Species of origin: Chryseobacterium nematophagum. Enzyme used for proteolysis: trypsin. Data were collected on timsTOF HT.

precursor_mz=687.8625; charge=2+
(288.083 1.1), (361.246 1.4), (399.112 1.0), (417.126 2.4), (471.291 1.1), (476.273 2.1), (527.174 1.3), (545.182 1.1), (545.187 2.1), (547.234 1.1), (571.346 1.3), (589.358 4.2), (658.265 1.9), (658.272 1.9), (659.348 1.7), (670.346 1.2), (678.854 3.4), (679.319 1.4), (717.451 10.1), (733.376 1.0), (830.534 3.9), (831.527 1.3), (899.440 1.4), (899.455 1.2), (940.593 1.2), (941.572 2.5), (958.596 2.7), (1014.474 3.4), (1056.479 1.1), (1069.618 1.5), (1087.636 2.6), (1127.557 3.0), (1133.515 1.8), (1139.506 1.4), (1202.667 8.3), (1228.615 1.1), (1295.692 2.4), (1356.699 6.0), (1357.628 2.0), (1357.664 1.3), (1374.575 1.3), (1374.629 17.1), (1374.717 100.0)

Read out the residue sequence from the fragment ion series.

Neutral mass 1373.710 Da (precursor m/z 687.8625, 2+).

Take water plus a proton (19.018) as the start and read the y series from the C-terminus:
y(n) 361.246: +342.228 = a gap (residues unknown)
y(n) 476.273: +115.027 = D
y(n) 589.358: +113.085 = L/I
y(n) 717.451: +128.093 = K
y(n) 830.534: +113.083 = L/I
y(n) 958.596: +128.062 = Q
y(n) 1087.636: +129.040 = E
y(n) 1202.667: +115.031 = D
The whole peptide (MH+) lies 172.05 above the last y ion, matching possibly D + G (order not shown)

b ladder, read from the N-terminal end, beginning with a proton (1.007):
b(n) 288.083: +287.076 = a gap (residues unknown)
b(n) 417.126: +129.043 = E
b(n) 545.182: +128.056 = Q
b(n) 658.265: +113.083 = L/I
b(n) 899.440: +241.175 = possibly K + L/I (order not shown)
b(n) 1014.474: +115.034 = D
b(n) 1127.557: +113.083 = L/I
b(n) 1228.615: +101.058 = T
MH+ less water exceeds the last b ion by 128.09, corresponding to K

These singly charged ions give only part of the sequence: [172.05]DEQLKLDLTK. Any L could be I.

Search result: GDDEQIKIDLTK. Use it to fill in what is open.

The gap of 172.05 is GD, calculated 172.048.
Peptide mass: 1373.704 Da (calculated).

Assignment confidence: very strong, 99%
Peak labels: 288.08 is b3 | 361.25 is y3 | 399.11 is b4-H2O | 417.13 is b4 | 471.29 is y8-NH3²⁺ | 476.27 is y4 | 527.17 is b5-H2O | 545.18 is b5 | 571.35 is y5-H2O | 589.36 is y5 | 658.27 is b6 | 659.35 is y11²⁺ | 678.85 is p-H2O²⁺ | 717.45 is y6 | 830.53 is y7 | 899.44 is b8 | 940.59 is y8-H2O | 941.57 is y8-NH3 | 958.60 is y8 | 1014.47 is b9 | 1069.62 is y9-H2O | 1087.64 is y9 | 1127.56 is b10 | 1202.67 is y10 | 1228.62 is b11 | 1374.72 is p